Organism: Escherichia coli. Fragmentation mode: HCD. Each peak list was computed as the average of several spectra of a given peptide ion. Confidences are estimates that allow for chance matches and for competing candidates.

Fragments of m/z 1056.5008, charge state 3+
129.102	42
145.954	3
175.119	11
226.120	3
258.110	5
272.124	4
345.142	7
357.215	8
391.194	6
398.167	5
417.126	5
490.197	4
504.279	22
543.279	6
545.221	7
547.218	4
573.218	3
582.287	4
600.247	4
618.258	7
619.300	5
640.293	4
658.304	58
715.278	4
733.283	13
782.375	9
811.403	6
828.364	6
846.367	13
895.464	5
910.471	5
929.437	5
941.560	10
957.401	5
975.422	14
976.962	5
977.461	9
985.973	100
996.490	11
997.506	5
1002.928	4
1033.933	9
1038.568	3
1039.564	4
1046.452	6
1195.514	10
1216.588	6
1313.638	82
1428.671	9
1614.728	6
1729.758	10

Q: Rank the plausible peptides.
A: PDEGIPAVC[Pyro-carbamidomethyl]FKLKDGEDPGYTLYDLSER (high, 99%)

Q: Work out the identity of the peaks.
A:
y1 +R 175.119
y3 +SE 391.194
y4 +L 504.279
y5 +D 619.300
y6 +Y 782.375
y7 +L 895.464
y8 +T 996.490
y10 +GY 1216.588
y11 +P 1313.638
y12 +D 1428.671
y14 +GE 1614.728
y15 +D 1729.758
y16^2 +K 929.437
y17^2 +L 985.973
y17-H2O^2 976.962
y17-NH3^2 977.461
internal-LKD 357.215
internal-DGED 417.126
y8 iso1 997.506